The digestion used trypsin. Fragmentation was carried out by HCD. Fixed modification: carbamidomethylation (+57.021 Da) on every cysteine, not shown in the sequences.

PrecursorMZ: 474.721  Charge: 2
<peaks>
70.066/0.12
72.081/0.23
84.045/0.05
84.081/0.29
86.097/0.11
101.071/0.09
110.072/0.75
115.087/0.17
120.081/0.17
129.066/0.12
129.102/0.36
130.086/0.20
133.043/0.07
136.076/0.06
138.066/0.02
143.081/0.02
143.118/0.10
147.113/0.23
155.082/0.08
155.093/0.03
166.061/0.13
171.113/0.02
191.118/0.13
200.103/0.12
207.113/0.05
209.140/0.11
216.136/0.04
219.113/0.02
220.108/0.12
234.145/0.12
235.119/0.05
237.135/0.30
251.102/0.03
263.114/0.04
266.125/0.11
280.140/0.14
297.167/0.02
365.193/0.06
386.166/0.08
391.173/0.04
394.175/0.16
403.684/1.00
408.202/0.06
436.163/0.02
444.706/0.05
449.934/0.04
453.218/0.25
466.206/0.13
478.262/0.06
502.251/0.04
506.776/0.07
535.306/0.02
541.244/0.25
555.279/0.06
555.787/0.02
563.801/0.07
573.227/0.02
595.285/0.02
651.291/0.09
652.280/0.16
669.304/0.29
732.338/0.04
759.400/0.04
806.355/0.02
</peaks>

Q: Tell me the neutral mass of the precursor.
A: 947.427 Da, which is the difference m/z − 1.00728 multiplied by 2.

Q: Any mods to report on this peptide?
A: Yes, the following: carbamylation on the N-terminus.

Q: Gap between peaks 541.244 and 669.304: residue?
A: Gap: 128.060 | Match: glutamine (Q) | Residue mass: 128.059

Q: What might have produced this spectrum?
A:
- [+43.0058]-VHQFCSK [near certain]

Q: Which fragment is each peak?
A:
403.684  y6 2+
110.072  Imm-H
129.102  y1-H2O
669.304  y5
84.081  Imm-K-NH3
541.244  y4
72.081  Imm-V
147.113  y1
130.086  y1-NH3
115.087  a1
120.081  Imm-F
652.280  y5-NH3
394.175  y3
280.140  b2
466.206  precursor-NH3 2+
234.145  y2
266.125  int HQ
651.291  y5-H2O
101.071  Imm-Q
133.043  Imm-C(cam)
408.202  b3
84.045  Imm-Q-NH3
216.136  y2-H2O
391.173  b3-NH3
806.355  y6
143.081  b1
573.227  int HQFC
436.163  int QFC

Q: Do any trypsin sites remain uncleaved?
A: There are none.

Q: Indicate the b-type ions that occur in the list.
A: b1, b2 and b3.

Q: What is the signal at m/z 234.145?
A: m/z 234.145 is assigned as y2, that is, the last 2 residues (SK), charge 1+.